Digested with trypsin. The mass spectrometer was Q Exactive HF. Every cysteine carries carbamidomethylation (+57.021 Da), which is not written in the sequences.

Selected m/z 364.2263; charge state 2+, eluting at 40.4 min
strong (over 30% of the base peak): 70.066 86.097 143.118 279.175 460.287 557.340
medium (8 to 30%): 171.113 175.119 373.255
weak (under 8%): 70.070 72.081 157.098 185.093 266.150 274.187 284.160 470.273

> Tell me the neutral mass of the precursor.
(m/z − 1.00728) × 2 = 726.438 Da.

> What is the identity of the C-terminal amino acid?
R, arginine.

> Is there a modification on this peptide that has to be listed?
Modifications to report: none.

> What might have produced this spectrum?
GLPSVVR [0.99]

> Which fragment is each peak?
| m/z | ion |
|---|---|
| 175.119 | y1 |
| 274.187 | y2 |
| 373.255 | y3 |
| 460.287 | y4 |
| 557.340 | y5 |
| 279.175 | y5^2+ |
| 171.113 | b2 |
| 143.118 | a2 |
| 157.098 | internal PS-CO |
| 185.093 | internal PS |
| 266.150 | internal PSV-H2O |
| 284.160 | internal PSV |
| 70.066 | immonium P |
| 72.081 | immonium V |
| 86.097 | immonium L/I |

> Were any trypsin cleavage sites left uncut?
Zero missed sites.

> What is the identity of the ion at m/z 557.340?
Peak at m/z 557.340, assigned y5: the last 5 residues (PSVVR), charge 1+.